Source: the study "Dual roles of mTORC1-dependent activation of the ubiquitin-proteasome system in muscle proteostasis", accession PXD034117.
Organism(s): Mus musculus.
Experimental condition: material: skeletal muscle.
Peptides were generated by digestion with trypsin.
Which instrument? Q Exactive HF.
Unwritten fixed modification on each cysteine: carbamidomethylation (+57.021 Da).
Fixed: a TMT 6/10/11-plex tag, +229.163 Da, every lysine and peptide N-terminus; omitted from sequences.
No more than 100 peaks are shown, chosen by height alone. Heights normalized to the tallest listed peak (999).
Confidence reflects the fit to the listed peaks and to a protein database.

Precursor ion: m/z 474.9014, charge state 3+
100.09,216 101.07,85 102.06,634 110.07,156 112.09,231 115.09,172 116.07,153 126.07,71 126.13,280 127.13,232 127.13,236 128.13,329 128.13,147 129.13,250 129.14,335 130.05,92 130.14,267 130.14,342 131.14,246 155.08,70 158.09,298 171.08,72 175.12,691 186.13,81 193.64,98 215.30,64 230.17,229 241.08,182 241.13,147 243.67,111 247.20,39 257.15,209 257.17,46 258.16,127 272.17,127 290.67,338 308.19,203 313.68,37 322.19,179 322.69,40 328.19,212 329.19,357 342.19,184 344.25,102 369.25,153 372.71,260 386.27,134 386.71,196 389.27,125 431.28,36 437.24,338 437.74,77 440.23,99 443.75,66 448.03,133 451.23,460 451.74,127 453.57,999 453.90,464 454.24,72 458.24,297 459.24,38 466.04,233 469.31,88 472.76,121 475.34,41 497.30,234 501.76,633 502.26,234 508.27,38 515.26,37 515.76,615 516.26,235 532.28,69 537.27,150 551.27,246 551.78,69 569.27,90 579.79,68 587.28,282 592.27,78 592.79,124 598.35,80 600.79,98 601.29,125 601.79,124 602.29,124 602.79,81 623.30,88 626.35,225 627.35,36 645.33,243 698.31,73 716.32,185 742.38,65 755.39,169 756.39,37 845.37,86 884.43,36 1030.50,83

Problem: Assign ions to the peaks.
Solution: 101.07 (imm(Q)) | 102.06 (imm(E)) | 112.09 (imm(R-NH3)) | 126.13 (tag reporter) | 127.13 (tag reporter) | 127.13 (tag reporter) | 128.13 (tag reporter) | 128.13 (tag reporter) | 129.13 (tag reporter) | 129.14 (tag reporter) | 130.14 (tag reporter) | 130.14 (tag reporter) | 131.14 (tag reporter) | 158.09 (y1-NH3+) | 175.12 (y1+) | 193.64 (b1++) | 230.17 (intact tag) | 258.16 (y2-CH4SO+) | 313.68 (b3-NH3++) | 322.19 (b3++) | 322.69 (b3++ isotope) | 329.19 (y3-CH4SO+) | 386.27 (b1+) | 386.71 (b4++) | 451.23 (b5++) | 451.74 (b5++ isotope) | 453.57 (precursor-CH4SO+++) | 453.90 (precursor-CH4SO+++ isotope) | 454.24 (precursor-CH4SO+++ 2nd isotope) | 458.24 (y4-CH4SO+) | 459.24 (y4-CH4SO+ isotope) | 497.30 (b2-NH3+) | 515.76 (b6++) | 516.26 (b6++ isotope) | 551.27 (b7++) | 551.78 (b7++ isotope) | 587.28 (y5-CH4SO+) | 626.35 (b3-NH3+) | 627.35 (b3-NH3+ isotope) | 716.32 (y6-CH4SO+) | 755.39 (b4-NH3+) | 756.39 (b4-NH3+ isotope) | 845.37 (y7-CH4SO+) | 884.43 (b5-NH3+) | 1030.50 (b6+)

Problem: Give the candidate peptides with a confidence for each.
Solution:
1. RQEEEEAM(ox)R: 99%